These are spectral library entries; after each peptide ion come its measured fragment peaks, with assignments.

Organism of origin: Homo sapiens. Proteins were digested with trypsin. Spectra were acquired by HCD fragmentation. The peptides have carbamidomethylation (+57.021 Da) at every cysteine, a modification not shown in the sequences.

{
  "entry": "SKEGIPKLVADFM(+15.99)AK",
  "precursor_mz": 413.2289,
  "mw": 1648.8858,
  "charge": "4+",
  "masses": [103.054,110.071,115.087,120.081,129.102,130.086,143.118,147.113,175.087,185.165,186.088,187.071,197.166,205.660,213.160,214.087,216.134,218.150,226.155,235.107,235.142,241.178,244.147,256.630,263.102,267.170,270.181,286.139,301.187,321.228,327.167,339.238,343.160,345.176,346.139,365.185,369.250,402.198,410.137,410.312,418.253,419.222,427.261,438.306,447.734,448.255,456.243,462.795,476.793,487.287,509.342,512.254,515.281,563.282,568.813,624.371,627.280,634.318,698.318,733.387,737.452,797.378,846.469,910.474],
  "heights": [533,262,270,6567,9999,1144,260,1727,429,874,429,546,272,424,274,820,2047,1982,3137,712,549,489,4199,618,436,1011,662,429,1153,419,589,1188,741,891,271,2293,474,1411,523,911,503,437,925,928,529,1550,515,732,468,557,659,1805,1538,1549,536,1238,1692,546,773,488,266,458,599,668],
  "assignment": ["","","","F immonium","y1-H2O","y1-NH3","","y1","","","","","","","","","b2","y2","","","","","","y4²⁺","","","","internal VAD","y3-CH4SO","","b3-H2O","internal IPK","","b3","","y3","","b4","internal DFM(+15.99)","","b8-H2O²⁺","","b8²⁺","internal PKLV","","y4-CH4SO","","","b9²⁺","a5","internal PKLVA","y4","b5","y5-CH4SO","","internal PKLVAD","y5","y6-CH4SO","y6","y7-CH4SO","","y7","y8-CH4SO","y8"]
}
Match confidence: 0.99

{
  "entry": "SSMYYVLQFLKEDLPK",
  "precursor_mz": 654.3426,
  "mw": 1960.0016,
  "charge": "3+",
  "masses": [129.066,129.103,136.076,143.082,147.077,147.113,157.061,175.072,185.166,191.085,222.096,226.156,235.145,242.150,244.166,260.107,261.090,263.140,267.117,270.091,278.118,288.102,295.112,299.140,306.113,327.135,341.221,357.250,376.224,424.157,426.204,441.183,451.170,458.176,469.177,472.279,486.259,550.315,557.249,559.321,601.318,602.328,615.861,665.395,729.417,746.411,746.927,828.459,842.497,874.467,893.982,973.542,987.549,989.569,1100.607,1117.623,1136.597,1230.709,1249.689,1299.688,1300.675,1412.747,1413.750,1543.802],
  "heights": [2712,1350,3064,677,4065,1016,524,3933,446,471,735,1885,1451,881,8295,601,706,1376,5810,569,669,6918,2156,1805,2800,1711,469,4733,507,685,1450,1407,707,1487,832,1544,619,474,504,629,1708,499,2854,3996,2081,640,9999,9550,1681,713,4821,464,478,2768,978,1189,1017,1449,856,796,554,698,853,514],
  "assignment": ["","y1-H2O","Y immonium","","a2","y1","b2-H2O","b2","","","","y2-H2O","internal YV-CO","internal LQ","y2","","","internal YV","internal MY-CO","","a3","b3-H2O","internal MY","internal YY-CO","b3","internal YY","internal VLQ","y3","internal YVL","","internal YYV","a4","b4-H2O","internal MYY","b4","y4","internal LKED","y9-H2O²⁺","internal MYYV","y9²⁺","y5","","y10²⁺","y11²⁺","y6","","y12²⁺","y13²⁺","y7","","y14²⁺","","","y8","y9-NH3","y9","","y10","","","","","",""]
}
Match confidence: 0.99

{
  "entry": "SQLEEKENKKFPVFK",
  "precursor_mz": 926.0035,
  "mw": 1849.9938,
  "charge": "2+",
  "masses": [129.102,130.086,147.113,169.134,181.061,197.128,199.071,216.098,240.134,243.132,245.128,259.092,276.171,294.181,329.181,344.197,372.179,388.221,393.250,458.224,472.291,490.302,500.280,587.267,619.361,629.333,637.372,672.859,681.359,757.428,762.426,765.460,770.908,775.444,779.419,779.915,818.456,826.392,844.403,853.454,862.452,886.465,917.001,917.499,958.448,1007.605,1015.513,1086.545,1118.635,1136.644,1137.663,1146.609,1214.627,1264.742,1265.740,1326.678,1343.697,1344.702,1361.711,1362.700,1393.782,1522.816,1523.815,1635.903],
  "heights": [4116,508,1575,1886,1172,2387,629,9999,1422,861,696,297,1297,5605,2666,1634,741,296,496,1263,560,7582,831,577,536,309,1924,532,803,691,294,1009,462,685,612,1017,699,888,1122,814,724,553,510,904,295,810,472,757,566,1012,925,472,687,796,843,483,1039,1177,1415,1517,856,306,613,291],
  "assignment": ["y1-H2O","y1-NH3","y1","internal PV-CO","","internal PV","b2-NH3","b2","","internal LE","internal FP","internal EE","y2-H2O","y2","b3","internal FPV","internal LEE","","y3","b4","y4-H2O","y4","internal KENK","b5","","","y5","","b11²⁺","","","y6","b13-NH3²⁺","","b13²⁺","b13²⁺ 13C","y13²⁺","b7-H2O","b7","","","","precursor-H2O²⁺","precursor-NH3²⁺","b8","y8","","b9","y9-H2O","y9","","","b10","y10","y10 13C","","b11-H2O","b11-H2O 13C","b11","","y11","y12","","y13"]
}
Match confidence: 0.99

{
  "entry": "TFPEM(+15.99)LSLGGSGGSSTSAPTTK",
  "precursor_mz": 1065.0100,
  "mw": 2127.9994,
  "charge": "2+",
  "masses": [110.071,126.055,129.103,130.086,138.055,147.112,168.066,175.120,178.053,199.108,204.087,210.026,215.140,221.128,226.297,227.102,230.149,239.115,248.161,249.124,261.126,282.145,310.140,348.158,349.207,359.191,374.138,391.162,409.215,423.221,428.250,446.262,459.228,469.212,487.224,492.247,510.260,517.298,538.260,540.265,556.246,574.254,604.331,671.339,705.379,742.400,775.378,792.408,879.439,908.949,936.459,993.481,1022.541,1080.521,1137.532,1154.636,1194.562,1267.614,1307.639,1394.678,1507.739,1522.844,1523.824,1590.825],
  "heights": [2012,514,1579,541,3784,616,448,543,391,1534,1629,601,498,2573,546,3320,464,714,2883,752,576,694,1511,461,473,558,9999,699,1227,596,1366,9447,1321,408,2676,456,624,1521,523,410,1599,1450,1472,400,744,447,454,659,602,475,507,1626,457,630,1908,413,6454,460,1754,2695,599,645,1960,434],
  "assignment": ["","","y1-H2O","y1-NH3","","y1","","","","internal PT","","","","a2","","internal PE","y2-H2O","","y2","b2","internal M(+15.99)L","","","internal M(+15.99)LS","y3","","internal PEM(+15.99)","","","","y4-H2O","y4","","","internal PEM(+15.99)L","","","y5","","","","internal PEM(+15.99)LS","y6","b6-CH4SO","y7","","y8-NH3","y8","y9","","y10","y11","","y12","y13","","y14","","y15","y16","y17","","",""]
}
Match confidence: 0.99